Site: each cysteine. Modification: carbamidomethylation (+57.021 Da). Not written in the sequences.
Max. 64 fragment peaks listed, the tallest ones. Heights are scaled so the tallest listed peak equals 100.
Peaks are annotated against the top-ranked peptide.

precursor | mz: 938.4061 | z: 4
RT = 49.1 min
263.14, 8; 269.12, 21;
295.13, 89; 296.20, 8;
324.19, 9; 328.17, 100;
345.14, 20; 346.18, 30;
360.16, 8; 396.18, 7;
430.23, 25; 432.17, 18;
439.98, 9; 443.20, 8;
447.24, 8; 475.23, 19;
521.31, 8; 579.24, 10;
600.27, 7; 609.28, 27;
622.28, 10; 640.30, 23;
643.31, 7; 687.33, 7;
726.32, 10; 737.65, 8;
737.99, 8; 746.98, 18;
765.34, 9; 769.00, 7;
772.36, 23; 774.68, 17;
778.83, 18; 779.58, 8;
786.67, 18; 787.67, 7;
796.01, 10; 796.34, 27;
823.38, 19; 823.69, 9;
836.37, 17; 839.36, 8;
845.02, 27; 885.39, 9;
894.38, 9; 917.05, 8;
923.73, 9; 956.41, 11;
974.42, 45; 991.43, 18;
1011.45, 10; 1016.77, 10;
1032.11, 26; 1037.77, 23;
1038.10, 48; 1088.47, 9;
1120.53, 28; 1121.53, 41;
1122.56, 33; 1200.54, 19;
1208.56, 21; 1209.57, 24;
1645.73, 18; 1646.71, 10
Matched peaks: 295.13 y2; 328.17 b2; 345.14 int(TQD); 346.18 int(PFT); 360.16 int(DPF); 396.18 y3; 432.17 int(STQD); 447.24 a3; 475.23 b3; 600.27 b10-H2O²⁺; 609.28 b10²⁺; 622.28 y5-H2O; 640.30 y5; 643.31 b5; 746.98 b19³⁺; 772.36 b6; 796.01 b20³⁺; 796.34 b20³⁺ M+1; 823.38 b14²⁺; 845.02 b21³⁺; 956.41 b8-H2O; 974.42 b8; 1037.77 b26³⁺; 1038.10 b26³⁺ M+1; 1200.54 b10-NH3; 1645.73 b14
Candidate: (ac)-ERFPAESDKDALEDHM(ox)DGHFFFSTQDPFTFE (confidence 35%)

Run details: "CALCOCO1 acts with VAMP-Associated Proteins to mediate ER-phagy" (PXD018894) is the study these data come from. The origin of the sample is Homo sapiens. The sample: strain: Flp-In T-REx HEK293; material: cell lysate; genotype: stable expression of EGFP-CALCOCO1; treatment: bait: EGFP-CALCOCO1; extract: GFP immunoprecipitate. The digest was prepared with trypsin. For these measurements the instrument was Q Exactive and fragmentation was done by HCD.